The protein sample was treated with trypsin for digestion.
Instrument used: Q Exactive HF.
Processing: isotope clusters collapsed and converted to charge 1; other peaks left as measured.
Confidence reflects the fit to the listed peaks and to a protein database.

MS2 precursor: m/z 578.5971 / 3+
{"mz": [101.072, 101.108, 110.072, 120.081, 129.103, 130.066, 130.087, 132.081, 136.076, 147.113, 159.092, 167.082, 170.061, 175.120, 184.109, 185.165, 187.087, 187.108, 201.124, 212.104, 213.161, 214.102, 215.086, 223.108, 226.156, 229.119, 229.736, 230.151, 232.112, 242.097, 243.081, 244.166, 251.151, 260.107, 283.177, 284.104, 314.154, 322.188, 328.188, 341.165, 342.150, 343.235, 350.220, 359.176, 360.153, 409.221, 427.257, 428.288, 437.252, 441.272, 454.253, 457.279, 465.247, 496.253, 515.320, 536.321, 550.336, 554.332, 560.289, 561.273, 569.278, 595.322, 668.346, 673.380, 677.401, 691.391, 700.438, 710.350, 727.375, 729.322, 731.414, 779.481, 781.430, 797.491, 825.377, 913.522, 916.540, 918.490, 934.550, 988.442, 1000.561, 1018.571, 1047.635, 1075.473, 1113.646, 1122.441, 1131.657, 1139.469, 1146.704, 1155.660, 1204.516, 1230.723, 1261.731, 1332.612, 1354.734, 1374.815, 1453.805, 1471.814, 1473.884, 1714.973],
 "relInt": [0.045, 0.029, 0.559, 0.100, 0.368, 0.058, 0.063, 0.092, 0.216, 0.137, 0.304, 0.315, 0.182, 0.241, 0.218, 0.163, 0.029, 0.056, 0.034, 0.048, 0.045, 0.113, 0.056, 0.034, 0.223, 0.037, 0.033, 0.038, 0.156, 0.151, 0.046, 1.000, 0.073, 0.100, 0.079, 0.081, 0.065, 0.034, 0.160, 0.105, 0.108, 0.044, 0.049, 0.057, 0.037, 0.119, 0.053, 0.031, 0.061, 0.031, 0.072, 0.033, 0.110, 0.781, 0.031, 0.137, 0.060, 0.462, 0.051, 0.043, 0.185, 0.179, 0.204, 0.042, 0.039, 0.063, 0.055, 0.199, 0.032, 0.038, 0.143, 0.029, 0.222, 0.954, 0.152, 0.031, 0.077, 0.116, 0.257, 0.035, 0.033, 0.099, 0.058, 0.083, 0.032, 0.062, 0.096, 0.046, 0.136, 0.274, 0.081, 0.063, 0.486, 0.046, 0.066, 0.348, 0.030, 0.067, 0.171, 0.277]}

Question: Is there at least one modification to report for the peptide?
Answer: None to report.

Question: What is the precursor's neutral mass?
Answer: Result 1732.769 Da; calc: (m/z − 1.00728) × 3.

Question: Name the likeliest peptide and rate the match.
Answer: WNTKESYDDVSSFR
Confidence: confident

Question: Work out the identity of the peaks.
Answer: 496.253 y4, 159.092 Imm-W, 175.120 y1, 136.076 Imm-Y, 710.350 y6, 595.322 y5, 825.377 y7, 409.221 y3, 120.081 Imm-F, 1075.473 y9, 284.104 b2-NH3, 1204.516 y10, 1122.441 b9-NH3, 1139.469 b9, 1332.612 y11, 729.322 b6-NH3, 988.442 y8, 322.188 y2, 101.108 Imm-K

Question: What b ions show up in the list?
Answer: b9.

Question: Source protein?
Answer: Probable rRNA-processing protein EBP2 (Ebna1bp2, Q9D903), residues 259 to 272.

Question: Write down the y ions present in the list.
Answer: y1, y2, y3, y4, y5, y6, y7, y8, y9, y10 and y11.

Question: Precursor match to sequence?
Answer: Error in ppm: +0.1 (calculated m/z 578.5970).